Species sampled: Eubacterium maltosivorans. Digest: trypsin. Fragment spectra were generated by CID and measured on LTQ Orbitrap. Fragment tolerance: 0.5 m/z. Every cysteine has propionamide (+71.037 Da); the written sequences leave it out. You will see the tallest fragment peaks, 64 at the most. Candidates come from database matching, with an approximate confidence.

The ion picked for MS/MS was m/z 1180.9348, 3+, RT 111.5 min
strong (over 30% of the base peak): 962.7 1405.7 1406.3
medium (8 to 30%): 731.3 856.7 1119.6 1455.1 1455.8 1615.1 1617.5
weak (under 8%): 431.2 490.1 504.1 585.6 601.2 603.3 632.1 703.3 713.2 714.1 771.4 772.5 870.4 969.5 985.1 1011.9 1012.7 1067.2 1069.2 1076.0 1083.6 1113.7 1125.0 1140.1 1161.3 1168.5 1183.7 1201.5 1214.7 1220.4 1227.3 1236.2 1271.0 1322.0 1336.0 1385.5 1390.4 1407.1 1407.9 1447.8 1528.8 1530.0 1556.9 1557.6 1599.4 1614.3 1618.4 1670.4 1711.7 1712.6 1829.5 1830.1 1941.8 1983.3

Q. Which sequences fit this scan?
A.
  ALQDGFVPATLNYQVPDPECDLNVVPNEGVKK: secure

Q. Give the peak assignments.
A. 713.2 [b7-H2O]; 731.3 [b7]; 771.4 [y7]; 772.5 [y7 isotope]; 856.7 [y15^2+]; 870.4 [y8]; 962.7 [y17^2+]; 969.5 [y9]; 1067.2 [y19-H2O^2+]; 1076.0 [y19^2+]; 1119.6 [y30^3+]; 1271.0 [y22^2+]; 1322.0 [y23^2+]; 1336.0 [b24^2+]; 1385.5 [b25^2+]; 1405.7 [y25^2+]; 1455.1 [y26^2+]; 1528.8 [y27^2+]; 1557.6 [y28^2+]; 1615.1 [y29^2+]; 1617.5 [b15]; 1618.4 [b15 isotope]